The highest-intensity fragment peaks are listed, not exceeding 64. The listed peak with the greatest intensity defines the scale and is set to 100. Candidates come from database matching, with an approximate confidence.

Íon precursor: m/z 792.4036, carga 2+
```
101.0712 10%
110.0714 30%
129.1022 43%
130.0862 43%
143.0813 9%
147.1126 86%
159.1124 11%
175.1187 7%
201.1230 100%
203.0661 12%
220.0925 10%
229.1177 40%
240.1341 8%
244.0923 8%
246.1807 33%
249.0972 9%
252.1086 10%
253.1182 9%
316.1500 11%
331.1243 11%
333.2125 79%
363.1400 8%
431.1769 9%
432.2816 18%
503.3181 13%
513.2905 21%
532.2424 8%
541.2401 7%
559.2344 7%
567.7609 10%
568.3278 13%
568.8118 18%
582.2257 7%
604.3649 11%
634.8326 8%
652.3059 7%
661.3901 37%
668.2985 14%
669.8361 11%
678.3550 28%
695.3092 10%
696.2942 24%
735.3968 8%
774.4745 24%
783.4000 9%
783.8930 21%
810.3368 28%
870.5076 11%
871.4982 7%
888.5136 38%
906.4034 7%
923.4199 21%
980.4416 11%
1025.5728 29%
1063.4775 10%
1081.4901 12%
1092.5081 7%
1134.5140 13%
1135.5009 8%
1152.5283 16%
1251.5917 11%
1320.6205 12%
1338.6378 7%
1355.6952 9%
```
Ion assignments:
- 201.1230: a2
- 147.1126: y1
- 333.2125: y3
- 129.1022: y1-H2O
- 130.0862: y1-NH3
- 229.1177: b2
- 888.5136: y9
- 661.3901: y7
- 246.1807: y2
- 110.0714: immonium H
- 1025.5728: y10
- 810.3368: b7
- 678.3550: y13++
- 696.2942: b6
- 774.4745: y8
- 923.4199: b8
- 513.2905: y10++
- 783.8930: p-NH3++
- 568.8118: y11-NH3++
- 432.2816: y4
- 1152.5283: b11
- 668.2985: a6
- 1134.5140: b11-H2O
- 503.3181: y5
- 1081.4901: b10
- 1320.6205: b13-H2O
- 203.0661: int(SD)
- 1251.5917: b12
- 331.1243: int(SDQ)
- 870.5076: y9-H2O
- 604.3649: y6
- 980.4416: b9
- 316.1500: b3
- 669.8361: y13-NH3++
- 1063.4775: b10-H2O
- 567.7609: b11-H2O++
- 252.1086: int(HN)
- 101.0712: immonium Q
- 431.1769: b4
- 1355.6952: y13
- 783.4000: p-H2O++
- 244.0923: int(DQ)
- 532.2424: b10-H2O++
- 1135.5009: b11-NH3
- 634.8326: y12++
- 1338.6378: b13
- 559.2344: b5
Proposed sequence: DISDQHNLGTAVSVK
Est. probability: 0.99
Mods: none
Monoisotopic mass: 1582.7951 Da
Precursor mass error: -1.5 ppm
Intensity explained: 88%
Protein's organism: Drosophila melanogaster
Precursor neutral mass: 1582.793 Da

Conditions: Organism: Drosophila melanogaster. Proteins were proteolysed with trypsin. MS2 spectra: HCD, acquired on Q Exactive.